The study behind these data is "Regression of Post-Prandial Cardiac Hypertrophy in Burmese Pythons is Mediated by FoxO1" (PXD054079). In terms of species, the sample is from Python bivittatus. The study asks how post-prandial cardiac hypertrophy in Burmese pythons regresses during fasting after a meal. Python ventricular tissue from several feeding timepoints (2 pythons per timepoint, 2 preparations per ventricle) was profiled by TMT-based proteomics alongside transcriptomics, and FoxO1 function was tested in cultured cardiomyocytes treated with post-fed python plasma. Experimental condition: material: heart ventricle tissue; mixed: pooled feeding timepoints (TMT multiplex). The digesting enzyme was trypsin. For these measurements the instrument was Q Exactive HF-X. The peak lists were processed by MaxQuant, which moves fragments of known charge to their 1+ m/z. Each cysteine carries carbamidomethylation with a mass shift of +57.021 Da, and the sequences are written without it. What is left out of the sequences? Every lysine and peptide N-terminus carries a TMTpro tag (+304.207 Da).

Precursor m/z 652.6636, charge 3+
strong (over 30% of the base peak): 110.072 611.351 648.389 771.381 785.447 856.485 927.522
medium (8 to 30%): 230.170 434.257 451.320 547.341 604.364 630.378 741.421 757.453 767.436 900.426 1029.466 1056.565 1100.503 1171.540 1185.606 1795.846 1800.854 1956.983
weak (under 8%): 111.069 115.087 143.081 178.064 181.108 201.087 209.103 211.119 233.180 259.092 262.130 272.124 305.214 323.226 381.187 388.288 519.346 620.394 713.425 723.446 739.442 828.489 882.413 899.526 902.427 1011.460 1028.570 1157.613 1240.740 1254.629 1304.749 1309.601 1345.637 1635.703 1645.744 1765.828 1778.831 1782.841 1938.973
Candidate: ELTHAAEECCK 99%
PTMs: only the fixed ones | Chemical formula: C69[13C]14H136N18[15N]4O27S2 | Error: -2.5 ppm | Share of listed intensity explained: 85% | Source protein: Serum albumin-like (LOC103061417, A0A9F2RDU7)
Fragment ions: H immonium at 110.072, int(AA-CO) at 115.087, int(AA) at 143.081, int(HA-CO) at 181.108, int(AE) at 201.087, int(HA) at 209.103, int(EE) at 259.092, int(AAE) at 272.124, tag ion at 305.214, int(THAA) at 381.187, b1 at 434.257, y1 at 451.320, a2 at 519.346, b2 at 547.341, y2 at 611.351, a3 at 620.394, b3-H2O at 630.378, b3 at 648.389, a4 at 757.453, b4-H2O at 767.436, y3 at 771.381, b4 at 785.447, a5 at 828.489, b5 at 856.485, y4-H2O at 882.413, a6 at 899.526, y4 at 900.426, b6 at 927.522, y5-H2O at 1011.460, a7 at 1028.570, y5 at 1029.466, b7 at 1056.565, y6 at 1100.503, a8 at 1157.613, y7 at 1171.540, b8 at 1185.606, b9 at 1345.637